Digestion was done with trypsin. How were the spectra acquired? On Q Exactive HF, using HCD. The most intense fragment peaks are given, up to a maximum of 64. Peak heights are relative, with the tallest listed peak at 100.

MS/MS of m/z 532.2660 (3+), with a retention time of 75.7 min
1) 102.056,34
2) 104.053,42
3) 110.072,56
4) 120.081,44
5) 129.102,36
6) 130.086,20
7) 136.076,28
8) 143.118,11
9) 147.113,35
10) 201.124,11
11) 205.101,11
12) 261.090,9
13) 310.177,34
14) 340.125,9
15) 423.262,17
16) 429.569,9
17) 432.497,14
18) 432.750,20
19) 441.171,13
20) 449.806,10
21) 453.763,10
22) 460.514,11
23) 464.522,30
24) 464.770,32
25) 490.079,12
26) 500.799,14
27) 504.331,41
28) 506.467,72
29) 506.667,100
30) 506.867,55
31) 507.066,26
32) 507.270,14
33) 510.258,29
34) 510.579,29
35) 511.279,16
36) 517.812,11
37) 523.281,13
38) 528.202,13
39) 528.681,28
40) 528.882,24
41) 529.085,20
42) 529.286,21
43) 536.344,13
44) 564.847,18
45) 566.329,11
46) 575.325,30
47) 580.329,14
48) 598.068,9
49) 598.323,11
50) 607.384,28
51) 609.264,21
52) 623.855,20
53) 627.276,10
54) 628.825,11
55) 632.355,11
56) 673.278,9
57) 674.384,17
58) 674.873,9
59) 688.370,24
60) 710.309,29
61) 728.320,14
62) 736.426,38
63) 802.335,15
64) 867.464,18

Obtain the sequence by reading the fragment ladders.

At charge 3+, a precursor m/z of 532.2660 gives a neutral mass of 1593.776 Da.

Reading from the C-terminal end, the y series starts at water plus a proton (19.018):
y1 147.113: +128.095 = K
y2 310.177: +163.064 = Y
y3 423.262: +113.085 = L/I
y4 536.344: +113.082 = L/I
y5 607.384: +71.040 = A
y6 736.426: +129.042 = E
y7 867.464: +131.038 = M
Intact peptide (MH+) less the final y ion: 727.32 = an unread stretch

Take a proton (1.007) as the start and read the b series from the N-terminus:
b(n) 340.125: +339.118 = an unread stretch
b(n) 441.171: +101.046 = T
b(n) 528.202: +87.031 = S
b(n) 627.276: +99.074 = V
b(n) 728.320: +101.044 = T

Result: {339.118}TSVTMEALLYK, incomplete where a mass is shown. Leu and Ile weigh the same, so both are written L.

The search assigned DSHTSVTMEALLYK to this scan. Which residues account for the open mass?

DSH weighs 339.118, for the gap of 339.118.
Total: 1593.771 Da calculated, 1593.776 Da from the precursor.

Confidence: secure
Assignments: 147.113: y1; 310.177: y2; 423.262: y3; 536.344: y4; 607.384: y5; 736.426: y6; 867.464: y7; 340.125: b3; 441.171: b4; 528.202: b5; 627.276: b6; 728.320: b7; 129.102: y1-18; 130.086: y1-17; 609.264: b6-18; 710.309: b7-18; 102.056: imm. E; 104.053: imm. M; 110.072: imm. H; 136.076: imm. Y